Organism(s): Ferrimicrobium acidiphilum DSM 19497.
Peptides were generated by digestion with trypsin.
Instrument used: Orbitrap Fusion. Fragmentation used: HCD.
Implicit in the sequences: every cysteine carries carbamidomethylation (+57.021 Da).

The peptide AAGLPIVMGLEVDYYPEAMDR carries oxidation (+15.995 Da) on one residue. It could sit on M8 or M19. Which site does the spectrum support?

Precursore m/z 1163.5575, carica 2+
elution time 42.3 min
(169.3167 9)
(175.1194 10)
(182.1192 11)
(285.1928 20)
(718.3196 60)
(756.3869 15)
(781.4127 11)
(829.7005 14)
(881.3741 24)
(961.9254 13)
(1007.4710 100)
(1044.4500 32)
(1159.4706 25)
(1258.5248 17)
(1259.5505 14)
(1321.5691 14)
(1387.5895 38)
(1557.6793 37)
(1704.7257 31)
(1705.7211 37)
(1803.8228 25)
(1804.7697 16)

M8, not M19, is consistent with y6 at 718.3196, y11 at 1387.5895 and y13 at 1557.6793. M8 bears the modification, and the peptide is AAGLPIVM(+15.99)GLEVDYYPEAMDR.

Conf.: firm
Explained peaks:
y17^2 1007.4710
y6 718.3196
y11 1387.5895
y13 1557.6793
y14+i 1705.7211
y8 1044.4500
y14 1704.7257
y15 1803.8228
y9 1159.4706
y7 881.3741
y10 1258.5248
y1 175.1194